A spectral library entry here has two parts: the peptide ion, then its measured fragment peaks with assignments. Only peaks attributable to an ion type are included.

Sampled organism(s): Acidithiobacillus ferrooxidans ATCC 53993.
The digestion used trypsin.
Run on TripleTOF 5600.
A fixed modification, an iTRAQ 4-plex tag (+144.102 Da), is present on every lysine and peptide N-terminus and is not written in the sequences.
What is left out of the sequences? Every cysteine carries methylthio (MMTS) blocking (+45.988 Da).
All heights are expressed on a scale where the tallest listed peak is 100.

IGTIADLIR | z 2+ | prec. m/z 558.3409
145.11	30	tag ion
158.09	4	y1-NH3
175.12	20	y1
201.12	2	internal-DL-CO
229.12	3	internal-DL
230.20	10	a1
254.15	9	internal-GTI-H2O
258.19	10	b1
271.17	8	y2-NH3
272.16	9	internal-GTI
288.20	5	y2
300.16	13	internal-IAD
315.21	4	b2
384.26	4	y3-NH3
388.27	6	a3
398.25	15	b3-H2O
401.29	54	y3
416.26	10	b3
499.28	6	y4-NH3
511.33	6	b4-H2O
516.31	6	y4
529.34	11	b4
587.35	13	y5
600.38	8	b5
697.40	3	b6-H2O
700.43	12	y6
715.40	48	b6
801.48	10	y7
828.49	9	b7
840.49	8	y8-H2O
858.50	100	y8
Est. probability: 0.99

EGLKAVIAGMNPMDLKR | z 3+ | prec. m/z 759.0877
145.11	28	tag ion
175.12	23	y1
394.25	27	b5²⁺
452.26	22	y6²⁺
560.40	23	y3
564.35	27	b9²⁺
716.46	36	b4
787.48	43	b5
886.56	100	b6
903.52	75	y6
999.66	22	b7
1000.52	26	y7-NH3
1017.58	26	y7
1205.64	44	y9
1276.66	33	y10
1389.76	22	y11
Est. probability: 0.90

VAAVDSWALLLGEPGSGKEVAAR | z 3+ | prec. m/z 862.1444
145.11	8	tag ion
159.09	11	immonium W
244.18	7	b1
315.21	10	b2
386.25	29	b3
416.26	11	y4
485.32	17	b4
600.35	31	b5
669.37	17	b6-H2O
687.37	37	b6
700.37	15	internal-PGSGKE
845.45	10	a7
855.45	19	b7-H2O
873.45	22	b7
874.51	7	y7
926.47	11	b8-H2O
944.49	40	b8
1057.57	19	b9
1098.59	12	y10-NH3
1115.62	100	y10
1244.65	10	y11
1283.70	10	y12-H2O
1301.69	57	y12
1414.77	35	y13
1527.88	18	y14
1640.94	9	y15
1711.97	6	y16
Est. probability: 0.99

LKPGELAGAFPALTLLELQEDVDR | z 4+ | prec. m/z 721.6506
120.08	89	immonium F
175.12	30	y1
389.21	53	y3
407.25	33	b5²⁺
530.39	40	b2
633.28	25	y5
761.35	44	y6
813.49	55	b5
856.43	21	y7-H2O
874.43	77	y7
926.58	33	b6
985.48	38	y8-H2O
997.64	20	b7
1003.47	70	y8
1054.65	100	b8
1116.56	52	y9
1125.68	50	b9
1272.76	36	b10
1440.82	31	b12
Est. probability: 0.99